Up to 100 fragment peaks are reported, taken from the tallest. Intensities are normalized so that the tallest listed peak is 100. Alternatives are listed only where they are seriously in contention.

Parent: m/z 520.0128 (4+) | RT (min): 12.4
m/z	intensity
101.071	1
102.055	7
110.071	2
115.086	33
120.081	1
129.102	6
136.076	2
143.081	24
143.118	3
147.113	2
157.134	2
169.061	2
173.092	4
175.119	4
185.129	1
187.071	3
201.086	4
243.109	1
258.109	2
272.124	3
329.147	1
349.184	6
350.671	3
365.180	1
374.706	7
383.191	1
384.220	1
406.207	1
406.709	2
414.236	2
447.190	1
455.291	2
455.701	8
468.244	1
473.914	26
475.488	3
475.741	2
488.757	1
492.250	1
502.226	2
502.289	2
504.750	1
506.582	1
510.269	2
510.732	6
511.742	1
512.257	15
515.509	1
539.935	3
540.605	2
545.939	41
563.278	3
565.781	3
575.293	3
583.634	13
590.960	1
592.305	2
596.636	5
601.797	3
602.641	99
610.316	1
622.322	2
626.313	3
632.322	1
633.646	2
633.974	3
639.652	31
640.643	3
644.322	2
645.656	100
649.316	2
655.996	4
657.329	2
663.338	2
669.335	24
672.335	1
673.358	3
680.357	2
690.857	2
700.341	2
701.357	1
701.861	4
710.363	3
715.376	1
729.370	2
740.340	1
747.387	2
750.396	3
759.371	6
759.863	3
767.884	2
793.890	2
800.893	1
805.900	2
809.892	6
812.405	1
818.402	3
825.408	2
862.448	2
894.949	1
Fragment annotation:
mz,ion
175.119,y1 +R
349.184,y3 +SS
592.305,y5 +KD
374.706,y6²⁺ +R
510.269,y8²⁺ +RD
710.363,y12²⁺
473.914,y12³⁺
767.884,y13²⁺ +D
512.257,y13³⁺
818.402,y14²⁺ +T
545.939,y14³⁺
583.634,y15³⁺ +L
602.641,y16³⁺ +G
645.656,y17³⁺ +E
669.335,y18³⁺ +A
143.081,b2 +AA
272.124,b3 +E
329.147,b4 +G
565.781,y9-H2O²⁺
601.797,y10-NH3²⁺
701.357,y12-H2O²⁺
701.861,y12-NH3²⁺
759.371,y13-NH3²⁺
809.892,y14-NH3²⁺
894.949,y16-NH3²⁺
115.086,a2
515.509,precursor-H2O⁴⁺
157.134,int IA-CO
169.061,int EG-H2O
173.092,int AE-CO
185.129,int IA
187.071,int EG
201.086,int AE
258.109,int AEG
102.055,Imm-E
Possible peptides: {"AAEGLTDSIAERDRKDSSR": 0.99}
Mods: none
Formula: C82H141N29O34
Monoisotopic mass: 2076.0196 Da
Precursor error: +1.2 ppm
Matched intensity: 73%
Backbone bonds with an ion: 12 of 18
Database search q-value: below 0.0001
Source protein: Cytidylate kinase (cmk, B2UPF4)
Protein positions: 156-174
Species: Akkermansia muciniphila
Neutral mass: 2076.022 Da
Residues whose order the peaks leave open: S8-E11, R12-D13, K15-D16

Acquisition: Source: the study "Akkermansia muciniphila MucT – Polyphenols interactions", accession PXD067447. The biological material was derived from Akkermansia muciniphila ATCC BAA-835. Experimental condition: strain: MucT (ATCC BAA-835); material: cells; medium: basal medium; treatment: vehicle control; time: 21 h. Cleavage enzyme: trypsin. Which instrument and fragmentation? Orbitrap Exploris 480 and HCD.